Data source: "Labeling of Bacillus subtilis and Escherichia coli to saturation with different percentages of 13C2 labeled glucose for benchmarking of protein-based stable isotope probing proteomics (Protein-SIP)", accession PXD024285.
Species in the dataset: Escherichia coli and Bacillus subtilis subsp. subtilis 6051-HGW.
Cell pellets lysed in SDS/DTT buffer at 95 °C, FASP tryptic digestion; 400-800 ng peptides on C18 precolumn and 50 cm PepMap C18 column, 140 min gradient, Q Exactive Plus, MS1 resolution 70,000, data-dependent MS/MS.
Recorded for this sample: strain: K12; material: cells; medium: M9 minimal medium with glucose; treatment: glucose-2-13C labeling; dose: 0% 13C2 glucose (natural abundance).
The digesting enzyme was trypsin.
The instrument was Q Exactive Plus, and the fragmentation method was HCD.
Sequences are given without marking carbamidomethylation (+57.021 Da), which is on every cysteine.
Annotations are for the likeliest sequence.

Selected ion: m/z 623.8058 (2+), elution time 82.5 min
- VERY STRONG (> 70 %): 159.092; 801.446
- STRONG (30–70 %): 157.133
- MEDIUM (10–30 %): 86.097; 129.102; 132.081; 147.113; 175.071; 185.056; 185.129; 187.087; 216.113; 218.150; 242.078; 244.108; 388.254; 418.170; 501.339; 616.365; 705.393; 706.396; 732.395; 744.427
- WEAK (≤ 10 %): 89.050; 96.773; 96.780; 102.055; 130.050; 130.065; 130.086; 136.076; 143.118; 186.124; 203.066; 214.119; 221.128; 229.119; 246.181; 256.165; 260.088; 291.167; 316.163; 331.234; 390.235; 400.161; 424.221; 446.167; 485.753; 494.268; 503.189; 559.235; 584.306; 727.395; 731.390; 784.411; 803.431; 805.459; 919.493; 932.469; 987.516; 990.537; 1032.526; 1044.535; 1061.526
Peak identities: y1 = 147.113 | y2 = 218.150 | y3 = 331.234 | y4 = 388.254 | y5 = 501.339 | y6 = 616.365 | y7 = 744.427 | y8 = 801.446 | y9^2 = 494.268 | b2 = 203.066 | b3 = 260.088 | b4 = 446.167 | b5 = 503.189 | y1-H2O = 129.102 | y1-NH3 = 130.086 | y7-NH3 = 727.395 | y9-NH3^2 = 485.753 | b2-H2O = 185.056 | b3-H2O = 242.078 | a2 = 175.071 | a4 = 418.170 | internal-GW-CO = 216.113 | internal-DI = 229.119 | internal-GW = 244.108 | imm. L/I = 86.097 | imm. W = 159.092
Likeliest peptide: DSGWGQDIGLAK, firm
Mods: none
Chemical formula: C54H83N15O19
Theoretical neutral mass: 1245.5990 Da
Precursor mass error: -1.5 ppm
Matched intensity: 63%
Backbone bonds with an ion: 10 of 11
Taxon: Escherichia coli
Apparently also in the isolation window: IAAANVPAFVSGK, charge 2, m/z 622.85; its peaks: b2 = 185.129 | b3 = 256.165 | y3 = 291.167 | y4 = 390.235 | y7 = 705.393